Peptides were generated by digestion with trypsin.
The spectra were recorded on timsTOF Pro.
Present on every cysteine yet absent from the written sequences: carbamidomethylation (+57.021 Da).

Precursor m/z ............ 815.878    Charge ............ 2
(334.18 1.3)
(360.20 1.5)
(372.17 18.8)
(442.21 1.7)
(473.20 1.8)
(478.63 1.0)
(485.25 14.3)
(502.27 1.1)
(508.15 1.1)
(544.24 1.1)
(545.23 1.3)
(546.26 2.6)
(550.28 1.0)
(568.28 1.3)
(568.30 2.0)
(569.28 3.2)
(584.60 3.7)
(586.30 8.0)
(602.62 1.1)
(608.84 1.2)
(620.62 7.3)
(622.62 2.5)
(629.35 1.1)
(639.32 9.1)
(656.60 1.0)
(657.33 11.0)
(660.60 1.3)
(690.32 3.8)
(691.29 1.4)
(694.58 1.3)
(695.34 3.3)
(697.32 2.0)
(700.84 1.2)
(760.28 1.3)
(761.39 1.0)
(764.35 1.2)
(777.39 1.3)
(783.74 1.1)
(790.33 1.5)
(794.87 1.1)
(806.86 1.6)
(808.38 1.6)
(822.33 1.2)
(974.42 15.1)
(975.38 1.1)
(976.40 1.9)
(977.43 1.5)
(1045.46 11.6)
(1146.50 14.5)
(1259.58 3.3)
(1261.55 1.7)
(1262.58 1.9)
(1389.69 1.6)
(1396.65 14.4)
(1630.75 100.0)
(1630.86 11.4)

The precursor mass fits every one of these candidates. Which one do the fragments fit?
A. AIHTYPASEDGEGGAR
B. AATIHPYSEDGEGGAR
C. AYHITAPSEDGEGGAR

Choose C, AYHITAPSEDGEGGAR. Compare the matched b and y ions: 5 for A, 3 for B and 12 for C.

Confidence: 0.99
Explained peaks:
mz,ion
1630.75,p
372.17,b3
974.42,y10
1146.50,y12
1396.65,y14
485.25,b4
1045.46,y11
657.33,b6
639.32,b6-H2O
586.30,b5
1259.58,y13
546.26,y6
806.86,p-H2O++
790.33,y8
360.20,y4
568.28,b5-H2O